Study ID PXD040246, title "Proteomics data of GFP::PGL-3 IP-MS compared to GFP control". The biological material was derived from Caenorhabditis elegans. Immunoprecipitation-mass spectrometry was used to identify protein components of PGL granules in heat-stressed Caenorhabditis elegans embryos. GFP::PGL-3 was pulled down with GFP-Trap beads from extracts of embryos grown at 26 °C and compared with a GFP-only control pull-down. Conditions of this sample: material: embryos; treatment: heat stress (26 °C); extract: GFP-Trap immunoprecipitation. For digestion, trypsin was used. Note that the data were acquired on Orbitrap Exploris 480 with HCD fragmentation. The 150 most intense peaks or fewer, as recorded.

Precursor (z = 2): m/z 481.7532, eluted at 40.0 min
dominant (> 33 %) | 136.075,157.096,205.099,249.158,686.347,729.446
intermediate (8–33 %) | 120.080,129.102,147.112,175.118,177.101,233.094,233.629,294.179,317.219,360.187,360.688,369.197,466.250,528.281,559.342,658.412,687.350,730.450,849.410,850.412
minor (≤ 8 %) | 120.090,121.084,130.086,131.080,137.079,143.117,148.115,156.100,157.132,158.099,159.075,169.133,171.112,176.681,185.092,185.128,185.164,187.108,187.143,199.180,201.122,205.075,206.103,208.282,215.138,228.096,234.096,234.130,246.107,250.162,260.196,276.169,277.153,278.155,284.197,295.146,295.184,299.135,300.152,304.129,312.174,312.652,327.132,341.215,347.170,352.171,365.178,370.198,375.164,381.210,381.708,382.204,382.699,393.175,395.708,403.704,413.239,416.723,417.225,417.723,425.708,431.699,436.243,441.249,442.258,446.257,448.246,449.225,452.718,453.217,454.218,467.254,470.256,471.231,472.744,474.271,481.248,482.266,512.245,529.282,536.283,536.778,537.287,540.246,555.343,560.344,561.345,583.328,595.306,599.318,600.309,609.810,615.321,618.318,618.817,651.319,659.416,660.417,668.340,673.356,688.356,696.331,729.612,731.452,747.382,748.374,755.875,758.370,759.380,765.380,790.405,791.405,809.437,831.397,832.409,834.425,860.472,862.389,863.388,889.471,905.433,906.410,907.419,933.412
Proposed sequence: LYSASFFK
Estimated confidence: 0.99
Could also be: none
Molecular formula: C48H67N9O12
Calculated mass: 961.4909 Da
Precursor error: +1.0 ppm
Intensity explained: 39%
Bond coverage: 7 of 7
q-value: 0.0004
Source protein: F-box domain-containing protein (pes-2.1, G5ECQ5)
Position in protein: 185-192
Organism: Caenorhabditis elegans
Neutral mass: 961.492 Da
Residues whose order the peaks leave open: none
Peaks accounted for:
- immonium F, 120.08
- immonium F isotope, 121.08
- y1-H2O, 129.10
- y1-NH3, 130.09
- immonium Y, 136.08
- immonium Y isotope, 137.08
- y1, 147.11
- y1 isotope, 148.12
- internal-SAS-H2O, 228.10
- internal-SAS, 246.11
- a2, 249.16
- a2 isotope, 250.16
- y2-H2O, 276.17
- b2, 277.15
- b2 isotope, 278.16
- y2, 294.18
- y2 isotope, 295.18
- internal-SASF, 393.18
- y3, 441.25
- precursor-H2O++, 472.74
- y4, 528.28
- y4 isotope, 529.28
- y5, 599.32
- y6-H2O, 668.34
- y6, 686.35
- y6 isotope, 687.35
- y6 2nd isotope, 688.36
- y7-H2O, 831.40
- y7, 849.41
- y7 isotope, 850.41